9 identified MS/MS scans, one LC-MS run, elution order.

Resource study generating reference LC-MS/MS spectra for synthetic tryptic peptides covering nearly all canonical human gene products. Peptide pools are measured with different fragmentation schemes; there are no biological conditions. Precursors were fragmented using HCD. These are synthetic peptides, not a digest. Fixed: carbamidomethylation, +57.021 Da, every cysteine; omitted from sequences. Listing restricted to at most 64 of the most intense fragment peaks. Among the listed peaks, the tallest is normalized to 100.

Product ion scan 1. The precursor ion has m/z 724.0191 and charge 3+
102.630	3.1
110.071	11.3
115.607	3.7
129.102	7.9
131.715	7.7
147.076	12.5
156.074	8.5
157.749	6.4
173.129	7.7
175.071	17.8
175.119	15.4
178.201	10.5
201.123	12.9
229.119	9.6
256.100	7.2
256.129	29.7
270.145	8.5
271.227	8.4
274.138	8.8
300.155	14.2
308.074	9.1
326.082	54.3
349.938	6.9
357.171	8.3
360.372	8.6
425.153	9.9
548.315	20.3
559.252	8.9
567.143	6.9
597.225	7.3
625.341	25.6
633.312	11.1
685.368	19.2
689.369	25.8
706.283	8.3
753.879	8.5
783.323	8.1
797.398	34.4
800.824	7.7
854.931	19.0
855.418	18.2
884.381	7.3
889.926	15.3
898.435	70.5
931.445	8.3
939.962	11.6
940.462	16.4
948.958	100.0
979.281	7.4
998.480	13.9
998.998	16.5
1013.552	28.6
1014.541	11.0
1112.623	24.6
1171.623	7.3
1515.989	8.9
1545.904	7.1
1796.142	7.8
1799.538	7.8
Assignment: SSVTSDSEGAHVNTLHSGTKR [99%]
Backbone bonds with an ion: 13 of 20
Peak annotations:
y1: 175.119
y5: 548.315
y6: 685.368
y9: 1013.552
y10: 1112.623
y11^2+: 625.341
y13^2+: 689.369
y14^2+: 753.879
y15^2+: 797.398
y16^2+: 854.931
y17^2+: 898.435
y18^2+: 948.958
b2: 175.071
b3: 274.138
b20^2+: 998.480
y17-NH3^2+: 889.926
y18-H2O^2+: 939.962
y18-NH3^2+: 940.462
b3-H2O: 256.129
b4-H2O: 357.171
a2: 147.076
internal VT-CO: 173.129
internal VT: 201.123
immonium H: 110.071

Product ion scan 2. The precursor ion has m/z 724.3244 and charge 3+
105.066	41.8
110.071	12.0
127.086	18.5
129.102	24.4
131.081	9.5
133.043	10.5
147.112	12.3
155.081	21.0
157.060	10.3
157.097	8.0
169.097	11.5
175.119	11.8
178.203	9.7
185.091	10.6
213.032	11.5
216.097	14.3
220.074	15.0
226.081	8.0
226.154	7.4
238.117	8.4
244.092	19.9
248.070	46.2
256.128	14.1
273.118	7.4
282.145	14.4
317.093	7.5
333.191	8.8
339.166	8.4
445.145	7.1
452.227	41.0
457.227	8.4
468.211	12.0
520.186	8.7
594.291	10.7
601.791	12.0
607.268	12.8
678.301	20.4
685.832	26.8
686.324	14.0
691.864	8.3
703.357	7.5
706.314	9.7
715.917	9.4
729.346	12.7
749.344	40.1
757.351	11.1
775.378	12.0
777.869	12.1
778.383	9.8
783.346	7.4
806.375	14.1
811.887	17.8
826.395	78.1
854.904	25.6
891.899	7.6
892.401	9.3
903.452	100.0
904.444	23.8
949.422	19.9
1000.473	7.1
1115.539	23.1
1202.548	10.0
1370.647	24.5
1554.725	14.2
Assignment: SCSQGPPSPASPDPKACNWK [99%]
Backbone bonds with an ion: 13 of 19
Peak annotations:
y1: 147.112
y2: 333.191
y4: 607.268
y5: 678.301
y7: 903.452
y7^2+: 452.227
y9: 1115.539
y10: 1202.548
y10^2+: 601.791
y12: 1370.647
y12^2+: 685.832
y13^2+: 729.346
y14: 1554.725
y14^2+: 777.869
y15^2+: 826.395
y16^2+: 854.904
b2: 248.070
b5: 520.186
y1-H2O: 129.102
y8-H2O: 1000.473
b3-H2O: 317.093
b4-H2O: 445.145
a2: 220.074
internal GP-CO: 127.086
internal GP: 155.081
internal PS-CO: 157.097
internal PA: 169.097
internal PS: 185.091
internal SQ: 216.097
internal PK: 226.154
internal SPA-H2O: 238.117
internal SPA: 256.128
internal SQG: 273.118
internal PPS: 282.145
internal GPPS: 339.166
internal PASPD: 468.211
immonium C(cam): 133.043

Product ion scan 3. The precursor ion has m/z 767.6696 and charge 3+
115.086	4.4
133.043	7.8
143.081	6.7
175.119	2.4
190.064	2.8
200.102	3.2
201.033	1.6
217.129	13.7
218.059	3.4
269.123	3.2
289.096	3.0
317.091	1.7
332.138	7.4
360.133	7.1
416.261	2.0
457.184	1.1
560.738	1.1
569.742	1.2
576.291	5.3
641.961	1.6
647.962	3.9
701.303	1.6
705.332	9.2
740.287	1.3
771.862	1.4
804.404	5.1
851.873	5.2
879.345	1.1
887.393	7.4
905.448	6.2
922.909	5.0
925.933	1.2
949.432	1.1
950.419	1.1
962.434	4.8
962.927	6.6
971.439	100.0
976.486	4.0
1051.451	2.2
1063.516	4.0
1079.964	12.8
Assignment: AAGCPAACRCYSATVECGALR [99%]
Backbone bonds with an ion: 15 of 20
Peak annotations:
y1: 175.119
y4: 416.261
y5: 576.291
y6: 705.332
y7: 804.404
y8: 905.448
y9: 976.486
y10: 1063.516
y13^2+: 771.862
y14^2+: 851.873
y15^2+: 887.393
y16^2+: 922.909
y17^2+: 971.439
y18^2+: 1051.451
y18^3+: 701.303
y19^2+: 1079.964
b2: 143.081
b3: 200.102
b4: 360.133
b5: 457.184
y17-H2O^2+: 962.434
y17-NH3^2+: 962.927
a2: 115.086
a4: 332.138
internal GC-CO: 190.064
internal GC: 218.059
internal AGC: 289.096
immonium C(cam): 133.043

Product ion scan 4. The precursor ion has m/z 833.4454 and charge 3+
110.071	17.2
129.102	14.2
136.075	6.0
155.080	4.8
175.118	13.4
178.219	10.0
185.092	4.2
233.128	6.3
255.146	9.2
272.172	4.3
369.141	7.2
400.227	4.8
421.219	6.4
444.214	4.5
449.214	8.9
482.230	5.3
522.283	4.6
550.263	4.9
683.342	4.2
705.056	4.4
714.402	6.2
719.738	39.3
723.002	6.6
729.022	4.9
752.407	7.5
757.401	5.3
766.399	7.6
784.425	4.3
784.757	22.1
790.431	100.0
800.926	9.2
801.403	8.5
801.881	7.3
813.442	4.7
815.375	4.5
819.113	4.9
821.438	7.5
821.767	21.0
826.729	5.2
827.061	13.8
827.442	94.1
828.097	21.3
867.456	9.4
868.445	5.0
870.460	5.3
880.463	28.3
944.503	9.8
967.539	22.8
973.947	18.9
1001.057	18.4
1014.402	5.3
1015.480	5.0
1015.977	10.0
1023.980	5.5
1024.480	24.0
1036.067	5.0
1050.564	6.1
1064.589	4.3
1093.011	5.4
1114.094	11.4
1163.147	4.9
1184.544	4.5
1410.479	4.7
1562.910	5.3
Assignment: EPDRIKPSAFYARPQQTIQPR [90%]
Backbone bonds with an ion: 9 of 20
Peak annotations:
y1: 175.118
y2: 272.172
y3: 400.227
y8: 967.539
y15^2+: 880.463
y16^2+: 944.503
y17^2+: 1001.057
y18^3+: 719.738
y20^3+: 790.431
b13^2+: 766.399
b19^2+: 1114.094
y2-NH3: 255.146
b13-H2O^2+: 757.401
b15-NH3^2+: 870.460
precursor-H2O^3+: 827.442
immonium Y: 136.075

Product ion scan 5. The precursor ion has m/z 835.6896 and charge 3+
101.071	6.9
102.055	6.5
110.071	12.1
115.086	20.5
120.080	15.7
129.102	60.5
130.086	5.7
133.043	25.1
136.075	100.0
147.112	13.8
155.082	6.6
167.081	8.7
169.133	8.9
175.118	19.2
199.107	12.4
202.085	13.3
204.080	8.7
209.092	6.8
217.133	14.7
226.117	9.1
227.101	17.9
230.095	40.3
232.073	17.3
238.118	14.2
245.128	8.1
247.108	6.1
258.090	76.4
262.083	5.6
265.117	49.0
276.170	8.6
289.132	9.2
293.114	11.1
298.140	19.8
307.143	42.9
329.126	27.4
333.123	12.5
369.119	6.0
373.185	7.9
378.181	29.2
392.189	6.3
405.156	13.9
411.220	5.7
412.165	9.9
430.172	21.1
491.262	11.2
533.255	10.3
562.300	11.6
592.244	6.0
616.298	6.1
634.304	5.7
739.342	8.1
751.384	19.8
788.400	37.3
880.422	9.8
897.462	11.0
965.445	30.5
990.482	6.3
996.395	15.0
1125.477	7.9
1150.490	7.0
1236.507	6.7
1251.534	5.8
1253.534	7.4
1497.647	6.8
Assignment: YEPCATPCFKTCSDPEALACK [90%]
Backbone bonds with an ion: 9 of 20
Peak annotations:
y1: 147.112
y2: 307.143
y3: 378.181
y4: 491.262
y5: 562.300
y7: 788.400
y10: 1150.490
y11: 1251.534
b2: 293.114
y1-H2O: 129.102
y1-NH3: 130.086
y2-H2O: 289.132
b10-H2O: 1236.507
a2: 265.117
internal PEA: 298.140
internal PCA: 329.126
internal CAT: 333.123
internal PCF: 405.156
internal PCFK: 533.255
internal PCFKT: 634.304
immonium E: 102.055
immonium F: 120.080
immonium C(cam): 133.043
immonium Y: 136.075

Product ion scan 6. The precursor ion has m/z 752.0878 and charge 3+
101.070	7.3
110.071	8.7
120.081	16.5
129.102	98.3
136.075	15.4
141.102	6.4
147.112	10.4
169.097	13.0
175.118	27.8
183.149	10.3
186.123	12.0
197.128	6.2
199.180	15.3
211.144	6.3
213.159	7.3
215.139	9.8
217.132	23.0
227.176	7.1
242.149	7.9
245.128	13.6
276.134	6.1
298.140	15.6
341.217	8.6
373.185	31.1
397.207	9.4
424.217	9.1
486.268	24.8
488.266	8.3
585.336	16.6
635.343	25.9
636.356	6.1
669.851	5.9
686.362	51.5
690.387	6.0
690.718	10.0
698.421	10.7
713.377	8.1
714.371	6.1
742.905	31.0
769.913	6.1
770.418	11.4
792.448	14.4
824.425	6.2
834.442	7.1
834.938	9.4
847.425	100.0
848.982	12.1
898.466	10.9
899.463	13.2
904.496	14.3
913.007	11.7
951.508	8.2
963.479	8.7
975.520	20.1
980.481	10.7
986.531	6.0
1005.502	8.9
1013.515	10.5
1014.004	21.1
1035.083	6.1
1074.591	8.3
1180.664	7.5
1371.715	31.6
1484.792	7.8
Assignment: GKPFQLVLPAEVKPDSSSAKR [99%]
Backbone bonds with an ion: 12 of 20
Peak annotations:
y1: 175.118
y6: 635.343
y8: 847.425
y8^2+: 424.217
y9: 975.520
y9^2+: 488.266
y10: 1074.591
y13: 1371.715
y13^2+: 686.362
y14: 1484.792
y14^2+: 742.905
y15^2+: 792.448
y16^2+: 848.982
y17^2+: 913.007
y18^2+: 986.531
y19^2+: 1035.083
y19^3+: 690.387
b2: 186.123
b11: 1180.664
y17-NH3^2+: 904.496
b2-NH3: 169.097
internal LP-CO: 183.149
internal LP: 211.144
internal LV: 213.159
internal PF-CO: 217.132
internal QL: 242.149
internal PF: 245.128
internal FQ: 276.134
internal PAE: 298.140
internal QLV: 341.217
internal PFQ: 373.185
internal PAEV: 397.207
internal PFQL: 486.268
internal PFQLV: 585.336
internal PFQLVL: 698.421
immonium Q: 101.070
immonium F: 120.081
y19^3+ isotope: 690.718

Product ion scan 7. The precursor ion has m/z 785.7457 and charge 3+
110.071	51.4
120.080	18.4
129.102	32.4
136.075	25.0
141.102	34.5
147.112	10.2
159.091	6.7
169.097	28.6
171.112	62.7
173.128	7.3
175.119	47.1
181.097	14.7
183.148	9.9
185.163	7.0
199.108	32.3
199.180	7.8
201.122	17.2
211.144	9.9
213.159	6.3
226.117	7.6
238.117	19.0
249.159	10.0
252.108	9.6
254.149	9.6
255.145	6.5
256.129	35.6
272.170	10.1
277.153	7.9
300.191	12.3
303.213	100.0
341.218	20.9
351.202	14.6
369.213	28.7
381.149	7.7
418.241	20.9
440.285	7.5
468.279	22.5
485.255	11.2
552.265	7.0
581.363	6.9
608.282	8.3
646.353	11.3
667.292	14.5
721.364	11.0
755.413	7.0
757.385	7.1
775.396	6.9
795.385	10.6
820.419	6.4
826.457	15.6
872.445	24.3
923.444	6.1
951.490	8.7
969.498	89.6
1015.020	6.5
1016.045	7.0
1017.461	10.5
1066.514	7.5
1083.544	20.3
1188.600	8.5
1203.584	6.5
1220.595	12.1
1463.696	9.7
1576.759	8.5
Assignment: PTPASLVILNEHNPPEIDDKR [99%]
Backbone bonds with an ion: 12 of 20
Peak annotations:
y1: 175.119
y2: 303.213
y3: 418.241
y5: 646.353
y6: 775.396
y7: 872.445
y8: 969.498
y8^2+: 485.255
y9: 1083.544
y10: 1220.595
y12: 1463.696
y13: 1576.759
b2: 199.108
y6-H2O: 757.385
y9-NH3: 1066.514
y10-NH3: 1203.584
b2-H2O: 181.097
a2: 171.112
internal PA-CO: 141.102
internal PA: 169.097
internal SL-CO: 173.128
internal LV-CO: 185.163
internal SL: 201.122
internal LV: 213.159
internal PAS-H2O: 238.117
internal HN: 252.108
internal PAS: 256.129
internal SLV: 300.191
internal ILN: 341.218
internal PASL: 369.213
internal NEH: 381.149
internal VILN: 440.285
internal PASLV: 468.279
internal PPEID: 552.265
internal PASLVI: 581.363
internal PPEIDD: 667.292
immonium H: 110.071

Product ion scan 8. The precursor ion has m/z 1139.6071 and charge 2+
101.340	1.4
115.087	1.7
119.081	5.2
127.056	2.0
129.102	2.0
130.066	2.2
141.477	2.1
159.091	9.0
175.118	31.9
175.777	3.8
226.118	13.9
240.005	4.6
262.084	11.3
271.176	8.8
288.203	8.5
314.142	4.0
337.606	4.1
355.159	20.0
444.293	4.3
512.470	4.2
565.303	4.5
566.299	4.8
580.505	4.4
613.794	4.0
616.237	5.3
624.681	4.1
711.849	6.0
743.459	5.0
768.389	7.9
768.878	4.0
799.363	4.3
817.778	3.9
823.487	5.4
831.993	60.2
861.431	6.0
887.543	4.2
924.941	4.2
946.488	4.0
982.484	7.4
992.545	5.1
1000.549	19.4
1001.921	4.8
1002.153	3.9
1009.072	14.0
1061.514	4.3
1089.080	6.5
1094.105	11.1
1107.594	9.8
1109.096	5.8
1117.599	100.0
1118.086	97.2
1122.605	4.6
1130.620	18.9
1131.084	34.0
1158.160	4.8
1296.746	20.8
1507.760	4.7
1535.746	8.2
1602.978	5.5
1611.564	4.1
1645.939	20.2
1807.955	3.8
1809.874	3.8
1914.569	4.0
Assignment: TCPQEPLRGTPGGALWLGVLR [99%]
Backbone bonds with an ion: 11 of 20
Peak annotations:
y1: 175.118
y2: 288.203
y4: 444.293
y6: 743.459
y13: 1296.746
y16^2+: 831.993
y19^2+: 1009.072
y20^2+: 1089.080
b2: 262.084
b5: 616.237
b8: 982.484
b14^2+: 711.849
b15: 1535.746
b15^2+: 768.389
b16^2+: 861.431
b18^2+: 946.488
y2-NH3: 271.176
y16-NH3: 1645.939
y16-NH3^2+: 823.487
y19-NH3^2+: 1000.549
precursor-H2O^2+: 1130.620
precursor-NH3^2+: 1131.084
internal PQ: 226.118
internal PQE: 355.159
internal PQEPL: 565.303
immonium W: 159.091

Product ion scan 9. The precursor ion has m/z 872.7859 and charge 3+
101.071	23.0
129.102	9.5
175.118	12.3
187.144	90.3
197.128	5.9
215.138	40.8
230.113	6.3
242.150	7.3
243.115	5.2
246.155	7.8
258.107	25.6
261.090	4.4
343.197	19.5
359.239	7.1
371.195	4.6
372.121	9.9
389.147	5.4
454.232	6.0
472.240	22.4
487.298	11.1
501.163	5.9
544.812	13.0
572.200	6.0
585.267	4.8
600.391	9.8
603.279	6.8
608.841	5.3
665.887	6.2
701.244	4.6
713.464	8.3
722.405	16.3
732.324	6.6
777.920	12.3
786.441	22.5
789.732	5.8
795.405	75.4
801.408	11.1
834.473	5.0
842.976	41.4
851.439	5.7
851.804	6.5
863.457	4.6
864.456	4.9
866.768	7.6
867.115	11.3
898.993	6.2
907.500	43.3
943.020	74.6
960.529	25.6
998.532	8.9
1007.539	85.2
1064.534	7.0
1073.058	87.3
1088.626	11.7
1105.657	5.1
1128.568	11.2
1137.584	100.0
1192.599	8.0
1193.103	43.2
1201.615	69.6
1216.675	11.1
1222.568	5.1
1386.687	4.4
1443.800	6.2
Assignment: TLQEMEAELQNLQKSCLLQLAR [99%]
Backbone bonds with an ion: 18 of 21
Peak annotations:
y1: 175.118
y2: 246.155
y3: 359.239
y4: 487.298
y5: 600.391
y6: 713.464
y8: 960.529
y9: 1088.626
y9^2+: 544.812
y10: 1216.675
y10^2+: 608.841
y12: 1443.800
y12^2+: 722.405
y13^2+: 786.441
y14^2+: 842.976
y15^2+: 907.500
y16^2+: 943.020
y17^2+: 1007.539
y18^2+: 1073.058
y19^2+: 1137.584
y20^2+: 1201.615
y20^3+: 801.408
b2: 215.138
b3: 343.197
b4: 472.240
b5: 603.279
b6: 732.324
y13-NH3^2+: 777.920
y14-NH3^2+: 834.473
y15-NH3^2+: 898.993
y17-H2O^2+: 998.532
y18-NH3^2+: 1064.534
y19-H2O^2+: 1128.568
y20-H2O^2+: 1192.599
y20-NH3^2+: 1193.103
b2-H2O: 197.128
b4-H2O: 454.232
b5-H2O: 585.267
a2: 187.144
precursor-H2O^3+: 866.768
precursor-NH3^3+: 867.115
internal QE-CO: 230.113
internal LQ: 242.150
internal QE: 258.107
internal EM: 261.090
internal LQE: 371.195
internal QEM: 389.147
immonium Q: 101.071